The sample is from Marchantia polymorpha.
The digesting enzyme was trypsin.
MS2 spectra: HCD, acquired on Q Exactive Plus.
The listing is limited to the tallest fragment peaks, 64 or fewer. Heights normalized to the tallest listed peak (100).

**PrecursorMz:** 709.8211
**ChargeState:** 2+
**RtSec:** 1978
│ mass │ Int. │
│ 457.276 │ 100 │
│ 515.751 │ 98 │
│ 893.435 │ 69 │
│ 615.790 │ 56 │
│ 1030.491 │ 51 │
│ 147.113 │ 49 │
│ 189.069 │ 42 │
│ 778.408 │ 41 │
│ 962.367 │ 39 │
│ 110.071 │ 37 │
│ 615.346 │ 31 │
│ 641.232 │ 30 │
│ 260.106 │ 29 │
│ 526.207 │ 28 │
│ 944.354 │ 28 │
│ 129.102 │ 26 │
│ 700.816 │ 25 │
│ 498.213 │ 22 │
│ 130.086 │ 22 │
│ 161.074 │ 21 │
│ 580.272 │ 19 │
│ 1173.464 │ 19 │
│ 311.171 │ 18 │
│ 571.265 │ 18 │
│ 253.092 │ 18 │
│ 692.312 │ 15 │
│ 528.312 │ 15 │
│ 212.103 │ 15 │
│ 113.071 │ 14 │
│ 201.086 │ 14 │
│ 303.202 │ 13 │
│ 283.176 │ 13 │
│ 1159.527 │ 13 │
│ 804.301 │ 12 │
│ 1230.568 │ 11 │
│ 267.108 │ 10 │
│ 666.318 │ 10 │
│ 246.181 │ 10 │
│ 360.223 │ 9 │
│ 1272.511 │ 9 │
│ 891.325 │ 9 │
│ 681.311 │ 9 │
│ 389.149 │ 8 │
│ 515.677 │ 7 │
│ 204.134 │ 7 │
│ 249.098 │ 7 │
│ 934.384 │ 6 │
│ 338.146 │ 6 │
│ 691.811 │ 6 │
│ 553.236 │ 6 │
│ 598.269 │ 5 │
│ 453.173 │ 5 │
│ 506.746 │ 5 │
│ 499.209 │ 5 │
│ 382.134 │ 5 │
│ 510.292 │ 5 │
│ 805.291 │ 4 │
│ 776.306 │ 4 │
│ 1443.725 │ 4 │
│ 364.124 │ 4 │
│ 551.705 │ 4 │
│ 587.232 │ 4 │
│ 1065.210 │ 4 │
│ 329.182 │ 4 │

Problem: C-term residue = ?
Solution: K = lysine.

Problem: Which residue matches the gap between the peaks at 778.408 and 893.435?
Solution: The distance between the peaks is 115.027, which fits the residue mass of aspartate (D), 115.027.

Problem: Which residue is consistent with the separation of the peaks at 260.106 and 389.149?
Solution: The interval measures 129.043 and matches glutamate (E), residue mass 129.043.

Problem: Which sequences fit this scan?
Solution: GMAEHDYSAPGGVK [very strong, 99%]

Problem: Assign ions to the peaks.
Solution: imm(H) at 110.071, y1-H2O+ at 129.102, y1-NH3+ at 130.086, y1+ at 147.113, a2+ at 161.074, b2+ at 189.069, int AE at 201.086, int PGG at 212.103, y2+ at 246.181, int EH-H2O at 249.098, int HD at 253.092, b3+ at 260.106, int EH at 267.108, y3+ at 303.202, int PGGV at 311.171, int AEH at 338.146, y4+ at 360.223, int EHD-H2O at 364.124, int EHD at 382.134, b4+ at 389.149, int AEHD at 453.173, y5+ at 457.276, a5+ at 498.213, y10-H2O++ at 506.746, y10++ at 515.751, b5+ at 526.207, y6+ at 528.312, y11-H2O++ at 571.265, y11++ at 580.272, b12++ at 587.232, y7+ at 615.346, y12++ at 615.790, b6+ at 641.232, y13++ at 681.311, precursor-H2O++ at 700.816, a7+ at 776.306, y8+ at 778.408, b7+ at 804.301, b8+ at 891.325, y9+ at 893.435, b9-H2O+ at 944.354, b9+ at 962.367, y10+ at 1030.491, y11+ at 1159.527, b12+ at 1173.464, y12+ at 1230.568

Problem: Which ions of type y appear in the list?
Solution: y1, y2, y3, y4, y5, y6, y7, y8, y9, y10, y11, y12 and y13.

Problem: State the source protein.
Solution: Lipoxygenase (AXG93_2507s1220, A0A176W5K5), residues 732 to 745.

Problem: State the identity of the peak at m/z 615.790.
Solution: At m/z 615.790: y12++, corresponding to the last 12 residues (AEHDYSAPGGVK), charge 2+.